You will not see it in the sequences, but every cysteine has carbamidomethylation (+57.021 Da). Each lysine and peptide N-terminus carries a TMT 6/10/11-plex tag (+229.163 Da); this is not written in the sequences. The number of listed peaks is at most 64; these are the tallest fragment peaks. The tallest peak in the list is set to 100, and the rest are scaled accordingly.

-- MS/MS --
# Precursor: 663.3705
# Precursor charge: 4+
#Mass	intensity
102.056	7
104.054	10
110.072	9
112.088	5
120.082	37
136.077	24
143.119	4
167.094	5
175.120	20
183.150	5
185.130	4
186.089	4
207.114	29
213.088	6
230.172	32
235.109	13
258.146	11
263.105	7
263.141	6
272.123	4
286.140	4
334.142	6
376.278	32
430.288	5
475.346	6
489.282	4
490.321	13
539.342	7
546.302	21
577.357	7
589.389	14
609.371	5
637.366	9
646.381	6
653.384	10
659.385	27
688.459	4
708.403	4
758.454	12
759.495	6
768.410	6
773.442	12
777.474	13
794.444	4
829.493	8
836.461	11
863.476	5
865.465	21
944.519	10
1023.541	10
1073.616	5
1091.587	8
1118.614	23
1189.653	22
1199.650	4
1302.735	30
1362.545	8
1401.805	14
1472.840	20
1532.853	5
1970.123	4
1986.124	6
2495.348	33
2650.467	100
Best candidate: GKTEEDALVAYLQ[+0.9840]GLGTNRR
Estimated probability: 0.75
Next best: GKTEEDALVAYLQGLGTNRR as its M+1 isotope [0.15]; another sequence or form [0.10]
Protein match: Cbb3-type cytochrome oxidase, monoheme subunit II (ccoO, Q0K9A7); Position in protein: 187-206; Protein's organism: Cupriavidus necator; Precursor neutral mass: 2649.453 Da
Labelled peaks for the first candidate: 175.120 is y1, 773.442 is y7, 1532.853 is y14, 1118.614 is b6, 1189.653 is b7, 1302.735 is b8, 1401.805 is b9, 1472.840 is b10, 2650.467 is prec, 102.056 is immonium E, 112.088 is immonium R-NH3, 136.077 is immonium Y, 230.172 is tag ion

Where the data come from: Organism: Cupriavidus necator H16. Sample conditions: strain: H16; material: cells. Proteolysis was carried out with trypsin. Spectrometer: Q Exactive. Fragment m/z values are singly charged equivalents where a charge could be assigned, and as recorded otherwise.